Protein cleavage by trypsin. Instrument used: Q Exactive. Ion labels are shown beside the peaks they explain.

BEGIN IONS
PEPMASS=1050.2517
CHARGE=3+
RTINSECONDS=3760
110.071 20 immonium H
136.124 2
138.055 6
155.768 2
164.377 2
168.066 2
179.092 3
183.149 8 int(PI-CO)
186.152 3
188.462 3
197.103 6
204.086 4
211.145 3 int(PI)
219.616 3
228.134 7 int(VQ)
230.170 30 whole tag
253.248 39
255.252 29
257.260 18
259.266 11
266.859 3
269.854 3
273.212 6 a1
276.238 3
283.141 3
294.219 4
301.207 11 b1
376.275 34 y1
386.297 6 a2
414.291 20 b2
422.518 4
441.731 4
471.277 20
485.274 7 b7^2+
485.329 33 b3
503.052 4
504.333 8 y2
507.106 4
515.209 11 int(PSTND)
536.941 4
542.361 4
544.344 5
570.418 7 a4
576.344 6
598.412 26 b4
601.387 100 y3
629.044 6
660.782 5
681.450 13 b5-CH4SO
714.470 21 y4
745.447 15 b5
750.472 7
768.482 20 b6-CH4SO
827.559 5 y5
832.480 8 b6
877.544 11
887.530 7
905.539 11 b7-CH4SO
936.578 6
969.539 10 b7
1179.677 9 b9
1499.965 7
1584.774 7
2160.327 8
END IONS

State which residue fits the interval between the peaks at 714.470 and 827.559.
Measured gap 113.089 versus residue mass 113.084: a match to leucine or isoleucine (L/I).

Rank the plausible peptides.
(tmt)-AIAIM(ox)SHPIPSTNDSQSVQVILPQK(tmt)
Est. probability: 0.99
Not ruled out: none found

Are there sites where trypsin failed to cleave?
None.

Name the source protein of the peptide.
Guanosine nucleotide diphosphate dissociation inhibitor (KIW84_071644, A0A9D4VKR1, Pisum sativum), residues 301 to 325.

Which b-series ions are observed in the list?
b1, b2, b3, b4, b5, b6, b7 and b9.

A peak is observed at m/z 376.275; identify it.
For m/z 376.275, the assignment is y1: the last residue (K), charge 1+.